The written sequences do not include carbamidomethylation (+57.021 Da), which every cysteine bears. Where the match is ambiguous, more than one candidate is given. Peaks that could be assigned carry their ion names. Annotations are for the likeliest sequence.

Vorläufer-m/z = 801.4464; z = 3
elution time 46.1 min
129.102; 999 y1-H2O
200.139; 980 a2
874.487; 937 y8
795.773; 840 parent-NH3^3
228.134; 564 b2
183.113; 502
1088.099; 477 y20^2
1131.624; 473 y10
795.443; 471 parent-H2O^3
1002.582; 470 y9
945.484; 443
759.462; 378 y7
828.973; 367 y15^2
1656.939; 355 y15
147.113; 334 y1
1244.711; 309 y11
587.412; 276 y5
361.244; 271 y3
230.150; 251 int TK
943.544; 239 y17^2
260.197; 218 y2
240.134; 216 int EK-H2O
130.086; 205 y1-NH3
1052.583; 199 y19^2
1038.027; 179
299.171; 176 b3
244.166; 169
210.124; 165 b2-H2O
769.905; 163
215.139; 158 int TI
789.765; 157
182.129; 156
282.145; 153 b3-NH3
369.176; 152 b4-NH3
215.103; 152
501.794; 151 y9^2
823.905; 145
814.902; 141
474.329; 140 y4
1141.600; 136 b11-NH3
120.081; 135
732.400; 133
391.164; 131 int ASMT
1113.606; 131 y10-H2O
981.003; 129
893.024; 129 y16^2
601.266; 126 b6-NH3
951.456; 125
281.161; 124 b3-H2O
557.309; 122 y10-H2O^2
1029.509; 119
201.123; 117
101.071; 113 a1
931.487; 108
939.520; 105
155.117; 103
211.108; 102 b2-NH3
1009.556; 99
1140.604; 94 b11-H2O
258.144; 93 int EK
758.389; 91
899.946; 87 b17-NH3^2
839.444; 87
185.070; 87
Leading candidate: QVASMTKPTTIIEKN(+0.98)GDILTLK (prob. 0.99)
Elemental formula: C105H184N26O35S | Error: +1.5 ppm | Share of listed intensity explained: 77% | Source protein: Fatty acid-binding protein, heart (FABP3, P05413) | Neutral mass: 2401.317 Da | Order not fixed by the main ion series: Q1-V2, S4-M5, P8-I11, G16-D17

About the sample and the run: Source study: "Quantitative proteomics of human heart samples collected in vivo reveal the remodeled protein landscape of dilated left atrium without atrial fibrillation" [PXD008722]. The sample comes from Homo sapiens. The sample: material: right atrium biopsy; clinical group: mitral valve regurgitation; fraction: 10. Protease: trypsin. Fragmentation was carried out by HCD, with Q Exactive as the instrument.